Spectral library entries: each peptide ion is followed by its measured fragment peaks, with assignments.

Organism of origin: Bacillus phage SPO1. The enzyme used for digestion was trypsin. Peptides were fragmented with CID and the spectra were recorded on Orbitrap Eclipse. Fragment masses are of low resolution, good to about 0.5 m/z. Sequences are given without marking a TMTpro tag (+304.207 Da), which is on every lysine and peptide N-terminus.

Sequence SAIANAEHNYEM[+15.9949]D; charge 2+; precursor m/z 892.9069
281.10 ... 0.03
337.36 ... 0.04
392.05 ... 0.08 (b1+)
576.10 ... 0.08 (b3+)
576.98 ... 0.05
592.58 ... 0.03
606.32 ... 0.05
606.77 ... 0.23 (b9++)
607.34 ... 0.06
634.08 ... 0.02
651.90 ... 0.03
656.37 ... 0.03
660.45 ... 0.03
674.24 ... 0.04
686.64 ... 0.02
687.77 ... 0.10
688.14 ... 0.09 (b10++ or y12-H2O++)
688.61 ... 0.04
693.75 ... 0.03
738.81 ... 0.03
743.89 ... 0.05
752.59 ... 0.24 (b11++)
753.23 ... 0.07
764.30 ... 0.05
794.35 ... 0.05
801.51 ... 0.04
809.97 ... 0.07
818.14 ... 0.12
819.30 ... 0.03
823.64 ... 0.03
824.09 ... 0.10 (y6+)
825.06 ... 0.07 (y6+ 13C)
825.88 ... 0.33
826.62 ... 0.09 (b12++)
832.93 ... 0.05
834.74 ... 0.04
852.00 ... 0.25
852.51 ... 0.17
860.07 ... 0.04
860.71 ... 1.00
861.54 ... 0.07
862.29 ... 0.05
865.73 ... 0.05
871.19 ... 0.07
874.38 ... 0.06
875.36 ... 0.21
883.66 ... 0.04 (p-H2O++)
884.05 ... 0.05
884.86 ... 0.05
961.21 ... 0.24 (b7+)
961.84 ... 0.03
983.03 ... 0.03
1098.08 ... 0.11
1099.17 ... 0.04
1112.60 ... 0.05
1128.27 ... 0.04
1209.03 ... 0.06
1210.11 ... 0.03
1212.29 ... 0.09 (b9+)
1229.28 ... 0.03
1244.95 ... 0.03
1393.98 ... 0.03
1627.01 ... 0.03
1629.35 ... 0.05
Chance of being right: 99%